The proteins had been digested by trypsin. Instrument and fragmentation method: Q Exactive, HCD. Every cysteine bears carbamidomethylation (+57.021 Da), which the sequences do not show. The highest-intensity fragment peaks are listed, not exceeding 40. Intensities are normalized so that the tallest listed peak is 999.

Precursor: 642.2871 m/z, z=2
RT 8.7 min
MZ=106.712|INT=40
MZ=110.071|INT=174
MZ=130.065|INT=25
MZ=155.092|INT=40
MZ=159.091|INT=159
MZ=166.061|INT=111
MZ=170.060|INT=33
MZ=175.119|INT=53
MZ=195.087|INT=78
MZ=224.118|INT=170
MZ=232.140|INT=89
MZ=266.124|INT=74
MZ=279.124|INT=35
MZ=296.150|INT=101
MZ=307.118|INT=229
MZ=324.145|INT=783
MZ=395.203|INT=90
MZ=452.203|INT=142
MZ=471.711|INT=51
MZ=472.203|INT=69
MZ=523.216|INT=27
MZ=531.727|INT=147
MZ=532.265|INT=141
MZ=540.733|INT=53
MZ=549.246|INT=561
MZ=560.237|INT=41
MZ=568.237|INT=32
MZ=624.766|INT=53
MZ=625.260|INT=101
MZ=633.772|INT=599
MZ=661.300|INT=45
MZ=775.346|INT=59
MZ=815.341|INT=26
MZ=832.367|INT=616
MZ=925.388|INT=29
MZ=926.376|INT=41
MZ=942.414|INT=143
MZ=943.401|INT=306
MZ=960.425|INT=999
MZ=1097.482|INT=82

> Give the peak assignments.
y1+ +R: 175.119
y2+ +G: 232.140
y3+ +Y: 395.203
y4+ +H: 532.265
y5+ +E: 661.300
y6+ +N: 775.346
y7+ +G: 832.367
y8+ +Q: 960.425
y9+ +H: 1097.482
y9++: 549.246
b2+ +WH: 324.145
b3+ +Q: 452.203
y7-NH3+: 815.341
y8-H2O+: 942.414
y8-NH3+: 943.401
y8-H2O++: 471.711
y8-NH3++: 472.203
y9-NH3++: 540.733
a2+: 296.150
prec-NH3++: 633.772
HQ internal: 266.124
Imm-H: 110.071
Imm-W: 159.091

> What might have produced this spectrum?
WHQGNEHYGR
Reliability: secure

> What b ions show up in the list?
b2 and b3.